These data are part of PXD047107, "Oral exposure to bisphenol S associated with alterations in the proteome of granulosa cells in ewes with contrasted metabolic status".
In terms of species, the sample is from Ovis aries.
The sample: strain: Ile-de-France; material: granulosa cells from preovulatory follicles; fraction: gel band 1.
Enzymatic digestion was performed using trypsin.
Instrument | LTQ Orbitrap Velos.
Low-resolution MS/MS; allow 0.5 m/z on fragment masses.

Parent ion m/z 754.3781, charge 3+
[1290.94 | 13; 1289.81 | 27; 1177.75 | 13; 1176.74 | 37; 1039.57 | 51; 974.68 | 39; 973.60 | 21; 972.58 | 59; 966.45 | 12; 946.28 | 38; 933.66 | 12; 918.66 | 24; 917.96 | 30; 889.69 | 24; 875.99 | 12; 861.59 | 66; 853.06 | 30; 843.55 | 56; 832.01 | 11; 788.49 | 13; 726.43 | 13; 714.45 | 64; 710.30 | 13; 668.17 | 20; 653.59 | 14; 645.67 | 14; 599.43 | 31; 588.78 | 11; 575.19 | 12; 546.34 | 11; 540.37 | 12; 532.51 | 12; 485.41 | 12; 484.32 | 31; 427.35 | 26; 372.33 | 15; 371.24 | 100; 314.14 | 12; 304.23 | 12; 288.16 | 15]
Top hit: ALELLQEEDLIEEDDIPVR with a sodium ion in place of a proton (+21.982 Da); the site is not settled (90%)
Measured neutral mass: 2260.112 Da
Assignments: 371.24 (y(3)), 861.59 (y(14)^2), 714.45 (y(6)), 972.58 (y(8)), 843.55 (y(7)), 974.68 (y(16)^2), 946.28 (b(16)^2), 1176.74 (b(10)), 599.43 (y(5)), 484.32 (y(4)), 917.96 (y(15)^2), 1289.81 (b(11)), 427.35 (b(4)), 889.69 (b(15)^2), 973.60 (y(8) 13C), 372.33 (y(3) 13C), 645.67 (b(11)^2), 788.49 (y(13)-18^2), 1177.75 (b(10) 13C), 710.30 (b(12)^2), 1290.94 (b(11) 13C), 314.14 (b(3)), 485.41 (y(4) 13C), 532.51 (b(9)^2), 540.37 (b(5)), 832.01 (b(14)^2), 588.78 (b(10)^2)